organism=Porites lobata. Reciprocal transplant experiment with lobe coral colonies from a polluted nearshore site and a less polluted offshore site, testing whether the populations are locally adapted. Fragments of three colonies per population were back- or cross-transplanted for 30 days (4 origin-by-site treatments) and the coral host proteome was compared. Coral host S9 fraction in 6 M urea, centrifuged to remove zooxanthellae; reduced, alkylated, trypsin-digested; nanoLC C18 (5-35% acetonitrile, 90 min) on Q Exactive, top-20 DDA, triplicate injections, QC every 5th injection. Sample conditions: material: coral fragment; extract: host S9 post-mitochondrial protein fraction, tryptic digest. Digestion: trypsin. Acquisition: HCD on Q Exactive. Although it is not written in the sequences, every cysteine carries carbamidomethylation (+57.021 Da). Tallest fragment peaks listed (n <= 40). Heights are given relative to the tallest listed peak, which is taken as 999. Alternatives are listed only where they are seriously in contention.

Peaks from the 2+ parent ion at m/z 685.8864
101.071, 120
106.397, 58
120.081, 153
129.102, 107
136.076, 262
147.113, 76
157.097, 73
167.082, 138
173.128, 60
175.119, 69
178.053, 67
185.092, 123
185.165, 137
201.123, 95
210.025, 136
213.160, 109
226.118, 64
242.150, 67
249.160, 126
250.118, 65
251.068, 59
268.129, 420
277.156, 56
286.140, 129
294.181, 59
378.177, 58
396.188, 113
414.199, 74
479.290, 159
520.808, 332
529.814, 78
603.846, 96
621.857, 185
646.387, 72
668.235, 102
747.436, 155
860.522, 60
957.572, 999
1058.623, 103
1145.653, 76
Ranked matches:
* GAPSTPLTSVAITR | 0.99
Elemental formula: C59H103N17O20; Precursor mass error: +1.3 ppm; Share of listed intensity explained: 64%; Bonds covered: 8 of 13; Protein match: aldehyde dehydrogenase (NAD(+)) (PLOB_00000867, A0ABN8N4F6); Protein's organism: Porites lobata
Annotation: {"101.07": "a2", "157.10": "PS-CO internal", "167.08": "PS-H2O internal", "175.12": "y1", "185.09": "PS internal", "226.12": "b3", "268.13": "PST-H2O internal", "286.14": "PST internal", "396.19": "b5-H2O", "414.20": "b5", "479.29": "y9++", "520.81": "y10-H2O++", "529.81": "y10++", "621.86": "y12++", "646.39": "y6", "747.44": "y7", "860.52": "y8", "957.57": "y9", "1058.62": "y10", "1145.65": "y11"}